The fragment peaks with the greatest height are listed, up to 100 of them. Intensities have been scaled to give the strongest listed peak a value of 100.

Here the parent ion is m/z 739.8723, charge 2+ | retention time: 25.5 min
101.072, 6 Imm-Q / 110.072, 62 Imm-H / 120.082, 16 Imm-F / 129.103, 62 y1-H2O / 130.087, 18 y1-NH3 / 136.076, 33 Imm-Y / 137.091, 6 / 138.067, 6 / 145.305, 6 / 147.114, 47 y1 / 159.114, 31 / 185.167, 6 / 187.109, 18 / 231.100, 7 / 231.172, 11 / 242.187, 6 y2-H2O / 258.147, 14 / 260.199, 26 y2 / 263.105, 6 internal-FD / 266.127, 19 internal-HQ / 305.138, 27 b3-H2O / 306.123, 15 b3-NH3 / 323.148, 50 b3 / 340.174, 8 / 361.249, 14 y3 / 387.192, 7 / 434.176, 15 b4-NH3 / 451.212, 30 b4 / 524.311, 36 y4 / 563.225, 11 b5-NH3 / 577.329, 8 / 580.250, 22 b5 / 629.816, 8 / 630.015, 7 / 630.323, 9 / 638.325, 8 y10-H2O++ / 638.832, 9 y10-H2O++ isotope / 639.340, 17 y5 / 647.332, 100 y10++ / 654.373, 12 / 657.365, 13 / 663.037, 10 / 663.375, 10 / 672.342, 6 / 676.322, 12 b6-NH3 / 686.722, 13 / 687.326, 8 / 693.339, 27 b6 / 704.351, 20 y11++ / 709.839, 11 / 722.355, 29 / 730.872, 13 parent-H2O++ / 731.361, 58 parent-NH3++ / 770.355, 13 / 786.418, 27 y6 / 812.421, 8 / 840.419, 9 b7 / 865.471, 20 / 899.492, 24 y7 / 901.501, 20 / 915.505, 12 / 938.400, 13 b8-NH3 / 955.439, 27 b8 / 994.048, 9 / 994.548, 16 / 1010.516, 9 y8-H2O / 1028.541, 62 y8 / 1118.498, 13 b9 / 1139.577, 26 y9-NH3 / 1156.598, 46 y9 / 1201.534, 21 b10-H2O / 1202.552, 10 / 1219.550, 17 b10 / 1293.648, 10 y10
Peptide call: ANHQELFDYTIK
Confidence: 0.99
Monoisotopic mass: 1477.7201 Da
Share of listed intensity explained: 74%
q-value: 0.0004
Observed mass: 1477.730 Da

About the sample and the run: Sample: Desulfofundulus sp. TPOSR. Conditions of this sample: strain: TPOSR (DSM 110707); genome: GCF_011393055.1; material: cells; treatment: methanol (20 mM) as electron donor; time: mid-exponential phase. Proteolysis: trypsin. Spectra were recorded on Orbitrap Exploris 480 using HCD fragmentation.